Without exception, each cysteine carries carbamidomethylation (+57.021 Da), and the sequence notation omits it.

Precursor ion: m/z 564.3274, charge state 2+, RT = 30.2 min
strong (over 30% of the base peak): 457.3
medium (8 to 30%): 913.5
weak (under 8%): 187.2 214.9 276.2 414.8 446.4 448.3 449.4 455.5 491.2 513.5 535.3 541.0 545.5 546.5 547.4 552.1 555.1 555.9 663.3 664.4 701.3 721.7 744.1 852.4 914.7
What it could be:
1. TLPDGVVGLTR (99%)
Modified residues: none
Matched intensity: 78%
Bond coverage: 3 of 10
Source protein: 3'(2'),5'-bisphosphate nucleotidase (Tb08.10K10.600, Q57YS3)
Residues: 367-377
Organism: Trypanosoma brucei
Observed mass: 1126.640 Da
Stretches of unproven order: T1-L2, P3-V6, G8-R11
Marked peaks: 187.2 -> a2, 446.4 -> y4, 448.3 -> y9-H2O 2+, 457.3 -> y9 2+, 545.5 -> y5, 913.5 -> y9, 914.7 -> y9 M+1

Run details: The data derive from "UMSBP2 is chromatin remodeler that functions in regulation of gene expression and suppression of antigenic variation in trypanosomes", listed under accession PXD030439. Biological source: Trypanosoma brucei. Sample details: material: cell lysate; treatment: affinity pull-down with TbUMSBP2 bait; extract: high-salt eluate, SDS-PAGE gel band, tryptic digest. Enzymatic digestion was performed using trypsin. Run on LTQ Orbitrap, fragmented with CID. Fragments were measured at unit resolution, so match them within 0.5 m/z.